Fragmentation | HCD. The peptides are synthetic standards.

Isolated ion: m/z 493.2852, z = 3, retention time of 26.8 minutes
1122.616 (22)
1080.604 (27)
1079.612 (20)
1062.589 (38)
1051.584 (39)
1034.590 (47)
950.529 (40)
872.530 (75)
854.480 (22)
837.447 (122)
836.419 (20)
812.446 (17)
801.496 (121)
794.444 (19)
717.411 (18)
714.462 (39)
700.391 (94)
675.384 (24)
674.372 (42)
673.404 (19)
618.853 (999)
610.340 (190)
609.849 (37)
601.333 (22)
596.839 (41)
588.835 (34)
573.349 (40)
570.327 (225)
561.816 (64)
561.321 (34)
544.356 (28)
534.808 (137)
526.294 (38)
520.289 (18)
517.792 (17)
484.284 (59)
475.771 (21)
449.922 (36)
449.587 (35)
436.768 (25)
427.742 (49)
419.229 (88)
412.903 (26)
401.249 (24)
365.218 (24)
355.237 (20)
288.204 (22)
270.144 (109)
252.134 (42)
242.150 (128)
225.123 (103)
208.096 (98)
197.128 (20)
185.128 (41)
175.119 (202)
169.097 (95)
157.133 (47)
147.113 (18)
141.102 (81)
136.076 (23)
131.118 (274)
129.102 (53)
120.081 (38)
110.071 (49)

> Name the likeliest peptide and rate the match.
LQPATLHC[Carbamidomethyl]RLLR
Chance of being right: 0.99
Next best: none

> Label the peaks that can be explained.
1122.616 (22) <y9-NH3>
1080.604 (27) <unassigned>
1079.612 (20) <unassigned>
1062.589 (38) <unassigned>
1051.584 (39) <y8-NH3>
1034.590 (47) <unassigned>
950.529 (40) <y7-NH3>
872.530 (75) <unassigned>
854.480 (22) <y6>
837.447 (122) <y6-NH3>
836.419 (20) <unassigned>
812.446 (17) <unassigned>
801.496 (121) <unassigned>
794.444 (19) <unassigned>
717.411 (18) <unassigned>
714.462 (39) <unassigned>
700.391 (94) <y5-NH3>
675.384 (24) <unassigned>
674.372 (42) <y11-NH3^2>
673.404 (19) <unassigned>
618.853 (999) <y10^2>
610.340 (190) <y10-NH3^2>
609.849 (37) <y10-H2O^2>
601.333 (22) <unassigned>
596.839 (41) <unassigned>
588.835 (34) <unassigned>
573.349 (40) <unassigned>
570.327 (225) <y9^2>
561.816 (64) <y9-NH3^2>
561.321 (34) <y9-H2O^2>
544.356 (28) <unassigned>
534.808 (137) <y8^2>
526.294 (38) <y8-NH3^2>
520.289 (18) <int. PATLH>
517.792 (17) <unassigned>
484.284 (59) <y7^2>
475.771 (21) <y7-NH3^2>
449.922 (36) <unassigned>
449.587 (35) <unassigned>
436.768 (25) <unassigned>
427.742 (49) <y6^2>
419.229 (88) <y6-NH3^2>
412.903 (26) <y10^3>
401.249 (24) <unassigned>
365.218 (24) <unassigned>
355.237 (20) <unassigned>
288.204 (22) <y2>
270.144 (109) <int. PAT>
252.134 (42) <int. PAT-H2O>
242.150 (128) <b2>
225.123 (103) <b2-NH3>
208.096 (98) <unassigned>
197.128 (20) <unassigned>
185.128 (41) <unassigned>
175.119 (202) <y1>
169.097 (95) <int. PA>
157.133 (47) <unassigned>
147.113 (18) <unassigned>
141.102 (81) <int. PA-CO>
136.076 (23) <unassigned>
131.118 (274) <unassigned>
129.102 (53) <unassigned>
120.081 (38) <unassigned>
110.071 (49) <H immonium>